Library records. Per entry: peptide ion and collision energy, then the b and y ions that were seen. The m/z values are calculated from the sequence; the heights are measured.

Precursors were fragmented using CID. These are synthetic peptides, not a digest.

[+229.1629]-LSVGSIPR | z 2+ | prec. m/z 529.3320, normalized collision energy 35
175.119 (Intensität 0.22) (y1)
272.172 (Intensität 0.21) (y2)
314.692 (Intensität 0.04) (y6++)
343.254 (Intensität 0.83) (b1)
358.208 (Intensität 0.03) (y7++)
385.256 (Intensität 0.10) (y3)
430.286 (Intensität 0.56) (b2)
472.288 (Intensität 0.67) (y4)
586.376 (Intensität 0.10) (b4)
628.378 (Intensität 0.33) (y6)
673.408 (Intensität 0.44) (b5)
715.410 (Intensität 1.00) (y7)
786.492 (Intensität 0.75) (b6)
883.545 (Intensität 0.18) (b7)

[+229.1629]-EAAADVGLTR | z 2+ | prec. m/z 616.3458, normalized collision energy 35
359.213 (Intensität 0.08) (b1)
430.250 (Intensität 0.05) (b2)
446.272 (Intensität 0.02) (y4)
501.287 (Intensität 0.07) (b3)
545.341 (Intensität 1.00) (y5)
572.324 (Intensität 0.05) (b4)
660.367 (Intensität 0.02) (y6)
687.351 (Intensität 0.94) (b5)
731.405 (Intensität 0.03) (y7)
786.419 (Intensität 0.05) (b6)
802.442 (Intensität 0.05) (y8)
843.441 (Intensität 0.09) (b7)
873.479 (Intensität 0.11) (y9)
956.525 (Intensität 0.07) (b8)
1057.573 (Intensität 0.03) (b9)

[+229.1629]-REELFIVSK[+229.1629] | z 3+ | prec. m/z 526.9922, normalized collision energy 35
193.639 (Intensität 0.02) (b1++)
258.161 (Intensität 0.03) (b2++)
281.692 (Intensität 0.02) (y3++)
322.682 (Intensität 0.24) (b3++)
376.276 (Intensität 0.20) (y1)
379.224 (Intensität 0.10) (b4++)
452.758 (Intensität 0.83) (b5++)
463.308 (Intensität 1.00) (y2)
509.300 (Intensität 0.73) (b6++)
515.314 (Intensität 0.02) (b2)
558.834 (Intensität 0.64) (b7++)
562.376 (Intensität 0.74) (y3)
602.350 (Intensität 0.14) (b8++)
644.357 (Intensität 0.02) (b3)
675.460 (Intensität 0.23) (y4)
757.441 (Intensität 0.05) (b4)
822.529 (Intensität 0.05) (y5)
904.509 (Intensität 0.16) (b5)
935.613 (Intensität 0.05) (y6)
1017.593 (Intensität 0.10) (b6)
1116.661 (Intensität 0.01) (b7)

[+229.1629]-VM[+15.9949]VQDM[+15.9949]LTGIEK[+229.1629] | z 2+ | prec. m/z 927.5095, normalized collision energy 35
376.276 (Intensität 0.50) (y1)
505.318 (Intensität 0.50) (y2)
675.424 (Intensität 0.50) (y4)
776.472 (Intensität 0.25) (y5)
818.428 (Intensität 1.00) (b5)
1036.591 (Intensität 0.75) (y7)

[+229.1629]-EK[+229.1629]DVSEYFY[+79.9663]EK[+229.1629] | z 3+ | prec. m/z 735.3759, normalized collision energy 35
359.213 (Intensität 0.05) (b1)
376.276 (Intensität 0.16) (y1)
416.252 (Intensität 1.00) (b3++)
448.212 (Intensität 0.06) (y4++)
465.787 (Intensität 0.19) (b4++)
505.318 (Intensität 0.14) (y2)
509.303 (Intensität 0.20) (b5++)
529.744 (Intensität 0.01) (y5++)
573.824 (Intensität 0.80) (b6++)
655.356 (Intensität 0.40) (b7++)
687.315 (Intensität 0.01) (y8++)
716.471 (Intensität 0.01) (b2)
748.348 (Intensität 0.20) (y3)
831.498 (Intensität 0.07) (b3)
850.405 (Intensität 0.15) (b9++)
895.416 (Intensität 0.28) (y4)
914.926 (Intensität 0.10) (b10++)
923.457 (Intensität 0.09) (y10++)
930.566 (Intensität 0.07) (b4)
1017.598 (Intensität 0.04) (b5)
1058.480 (Intensität 0.22) (y5)
1146.641 (Intensität 0.07) (b6)
1187.522 (Intensität 0.01) (y6)
1274.554 (Intensität 0.07) (y7)
1309.704 (Intensität 0.04) (b7)
1373.623 (Intensität 0.13) (y8)

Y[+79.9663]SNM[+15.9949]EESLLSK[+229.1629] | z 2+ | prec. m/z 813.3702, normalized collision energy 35
331.069 (Intensität 0.03) (b2)
376.276 (Intensität 0.54) (y1)
388.758 (Intensität 0.01) (y5++)
445.112 (Intensität 0.04) (b3)
463.308 (Intensität 1.00) (y2)
517.800 (Intensität 0.01) (y7++)
576.392 (Intensität 0.68) (y3)
591.318 (Intensität 0.06) (y8++)
592.147 (Intensität 0.14) (b4)
648.339 (Intensität 0.12) (y9++)
689.476 (Intensität 0.20) (y4)
691.855 (Intensität 0.04) (y10++)
721.190 (Intensität 0.11) (b5)
776.508 (Intensität 0.47) (y5)
850.232 (Intensität 0.18) (b6)
905.551 (Intensität 0.24) (y6)
937.265 (Intensität 0.07) (b7)
1034.593 (Intensität 0.20) (y7)
1050.349 (Intensität 0.27) (b8)
1163.433 (Intensität 0.51) (b9)
1181.629 (Intensität 0.08) (y8)
1250.465 (Intensität 0.22) (b10)

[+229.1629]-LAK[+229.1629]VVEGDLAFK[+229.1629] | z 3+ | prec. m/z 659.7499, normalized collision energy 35
343.254 (Intensität 0.06) (b1)
376.276 (Intensität 0.18) (y1)
386.278 (Intensität 0.18) (b3++)
414.291 (Intensität 0.05) (b2)
435.812 (Intensität 0.21) (b4++)
485.347 (Intensität 0.40) (b5++)
523.344 (Intensität 0.33) (y2)
549.868 (Intensität 0.55) (b6++)
578.379 (Intensität 0.08) (b7++)
594.381 (Intensität 0.31) (y3)
603.850 (Intensität 0.01) (y9++)
635.892 (Intensität 1.00) (b8++)
692.434 (Intensität 0.56) (b9++)
707.465 (Intensität 0.45) (y4)
727.953 (Intensität 0.51) (b10++)
771.549 (Intensität 0.02) (b3)
782.479 (Intensität 0.07) (y10++)
801.487 (Intensität 0.11) (b11++)
817.998 (Intensität 0.15) (y11++)
822.492 (Intensität 0.03) (y5)
870.618 (Intensität 0.02) (b4)
879.514 (Intensität 0.26) (y6)
969.686 (Intensität 0.02) (b5)
1008.556 (Intensität 0.15) (y7)
1098.729 (Intensität 0.02) (b6)
1107.625 (Intensität 0.08) (y8)
1206.693 (Intensität 0.01) (y9)
1270.777 (Intensität 0.01) (b8)

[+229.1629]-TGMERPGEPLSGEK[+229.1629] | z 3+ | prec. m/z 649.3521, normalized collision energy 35
331.218 (Intensität 0.05) (b1)
376.276 (Intensität 0.18) (y1)
388.239 (Intensität 0.05) (b2)
402.715 (Intensität 0.23) (b5++)
430.258 (Intensität 0.12) (y6++)
479.753 (Intensität 0.11) (b7++)
494.779 (Intensität 0.01) (y7++)
505.318 (Intensität 0.04) (y2)
519.280 (Intensität 0.08) (b3)
544.274 (Intensität 1.00) (b8++)
562.340 (Intensität 0.18) (y3)
571.816 (Intensität 0.08) (y9++)
592.800 (Intensität 0.01) (b9++)
692.858 (Intensität 0.05) (b11++)
714.388 (Intensität 0.01) (y11++)
721.369 (Intensität 0.04) (b12++)
762.456 (Intensität 0.08) (y5)
785.890 (Intensität 0.19) (b13++)
804.424 (Intensität 0.03) (b5)
808.419 (Intensität 0.22) (y13++)
859.509 (Intensität 0.95) (y6)
958.498 (Intensität 0.01) (b7)
1087.540 (Intensität 0.04) (b8)
1142.625 (Intensität 0.12) (y9)

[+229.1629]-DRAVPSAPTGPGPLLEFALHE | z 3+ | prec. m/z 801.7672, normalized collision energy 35
251.153 (Intensität 0.02) (b2++)
285.119 (Intensität 0.11) (y2)
336.206 (Intensität 0.01) (b4++)
345.197 (Intensität 0.02) (b1)
398.203 (Intensität 0.04) (y3)
428.248 (Intensität 0.02) (b6++)
463.766 (Intensität 0.07) (b7++)
469.241 (Intensität 0.04) (y4)
512.293 (Intensität 0.03) (b8++)
534.790 (Intensität 0.03) (y9++)
563.301 (Intensität 0.09) (y10++)
572.335 (Intensität 0.01) (b3)
591.327 (Intensität 0.20) (b10++)
611.827 (Intensität 0.08) (y11++)
616.309 (Intensität 0.07) (y5)
640.338 (Intensität 0.07) (y12++)
668.365 (Intensität 0.19) (b12++)
671.404 (Intensität 0.13) (b4)
716.891 (Intensität 0.02) (b13++)
739.388 (Intensität 0.09) (y14++)
745.352 (Intensität 0.07) (y6)
773.433 (Intensität 0.13) (b14++)
774.906 (Intensität 0.03) (y15++)
829.975 (Intensität 0.18) (b15++)
855.489 (Intensität 0.03) (b6)
858.436 (Intensität 0.06) (y7)
866.949 (Intensität 0.03) (y17++)
894.496 (Intensität 0.49) (b16++)
926.526 (Intensität 0.22) (b7)
968.031 (Intensität 0.32) (b17++)
971.520 (Intensität 0.01) (y8)
1003.549 (Intensität 0.97) (b18++)
1030.052 (Intensität 0.03) (y20++)
1060.091 (Intensität 1.00) (b19++)
1068.572 (Intensität 0.07) (y9)
1124.626 (Intensität 0.08) (b9)
1125.594 (Intensität 0.06) (y10)
1181.648 (Intensität 0.09) (b10)
1222.647 (Intensität 0.09) (y11)
1279.668 (Intensität 0.04) (y12)
1335.722 (Intensität 0.03) (b12)
1380.716 (Intensität 0.02) (y13)
1477.769 (Intensität 0.02) (y14)

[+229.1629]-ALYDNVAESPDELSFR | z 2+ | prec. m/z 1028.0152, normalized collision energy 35
301.207 (Intensität 0.05) (b1)
409.219 (Intensität 0.02) (y3)
414.291 (Intensität 0.11) (b2)
475.733 (Intensität 0.05) (y8++)
522.303 (Intensität 0.10) (y4)
540.254 (Intensität 0.05) (y9++)
575.772 (Intensität 0.02) (y10++)
577.355 (Intensität 0.08) (b3)
625.307 (Intensität 0.03) (y11++)
651.346 (Intensität 0.25) (y5)
682.328 (Intensität 0.02) (y12++)
692.382 (Intensität 0.49) (b4)
739.842 (Intensität 0.03) (y13++)
766.373 (Intensität 0.05) (y6)
806.425 (Intensität 0.21) (b5)
821.373 (Intensität 0.01) (y14++)
863.426 (Intensität 0.14) (y7)
877.915 (Intensität 0.07) (y15++)
905.493 (Intensität 1.00) (b6)
950.458 (Intensität 0.38) (y8)
976.530 (Intensität 0.14) (b7)
1079.500 (Intensität 0.07) (y9)
1105.573 (Intensität 0.24) (b8)
1150.537 (Intensität 0.78) (y10)
1192.605 (Intensität 0.16) (b9)
1249.606 (Intensität 0.09) (y11)
1363.649 (Intensität 0.35) (y12)
1404.684 (Intensität 0.12) (b11)
1478.676 (Intensität 0.06) (y13)
1533.727 (Intensität 0.04) (b12)
1641.739 (Intensität 0.06) (y14)
1646.811 (Intensität 0.01) (b13)
1754.823 (Intensität 0.03) (y15)
1880.911 (Intensität 0.07) (b15)

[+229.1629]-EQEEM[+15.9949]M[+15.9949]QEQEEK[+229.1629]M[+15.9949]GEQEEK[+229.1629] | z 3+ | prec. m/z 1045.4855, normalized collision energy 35
616.314 (Intensität 0.50) (b3)
726.892 (Intensität 0.50) (y8++)
745.357 (Intensität 1.00) (b4)
762.419 (Intensität 0.50) (y4)
919.964 (Intensität 0.50) (y11++)
948.484 (Intensität 1.00) (y6)
1122.497 (Intensität 0.50) (b14++)
1187.018 (Intensität 1.00) (b15++)
1315.569 (Intensität 1.00) (b17++)
1424.587 (Intensität 0.50) (b9)

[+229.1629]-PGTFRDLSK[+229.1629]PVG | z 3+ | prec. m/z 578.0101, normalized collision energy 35
272.160 (Intensität 0.06) (y3)
384.244 (Intensität 0.01) (b2)
394.734 (Intensität 0.07) (b5++)
415.271 (Intensität 0.03) (y6++)
452.248 (Intensität 0.13) (b6++)
472.784 (Intensität 0.01) (y7++)
485.292 (Intensität 0.06) (b3)
508.790 (Intensität 0.02) (b7++)
550.835 (Intensität 0.02) (y8++)
624.369 (Intensität 0.03) (y9++)
629.418 (Intensität 0.06) (y4)
632.361 (Intensität 0.04) (b4)
674.893 (Intensität 0.02) (y10++)
703.404 (Intensität 0.06) (y11++)
716.450 (Intensität 0.07) (y5)
730.935 (Intensität 0.03) (b9++)
779.461 (Intensität 0.21) (b10++)
788.462 (Intensität 1.00) (b5)
829.534 (Intensität 0.10) (y6)
903.489 (Intensität 0.02) (b6)
944.561 (Intensität 0.04) (y7)
1103.605 (Intensität 0.01) (b8)

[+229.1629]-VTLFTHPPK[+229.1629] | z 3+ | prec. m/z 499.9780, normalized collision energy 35
237.168 (Intensität 0.10) (y2++)
285.694 (Intensität 1.00) (y3++)
329.239 (Intensität 0.01) (b1)
354.224 (Intensität 0.06) (y4++)
376.276 (Intensität 0.37) (y1)
404.748 (Intensität 0.02) (y5++)
430.286 (Intensität 0.01) (b2)
464.776 (Intensität 0.40) (b6++)
473.328 (Intensität 0.68) (y2)
513.303 (Intensität 0.02) (b7++)
543.370 (Intensität 0.05) (b3)
561.829 (Intensität 0.02) (b8++)
570.381 (Intensität 0.95) (y3)
585.348 (Intensität 0.02) (y8++)
690.439 (Intensität 0.13) (b4)
707.440 (Intensität 0.02) (y4)
791.486 (Intensität 0.50) (b5)
928.545 (Intensität 0.24) (b6)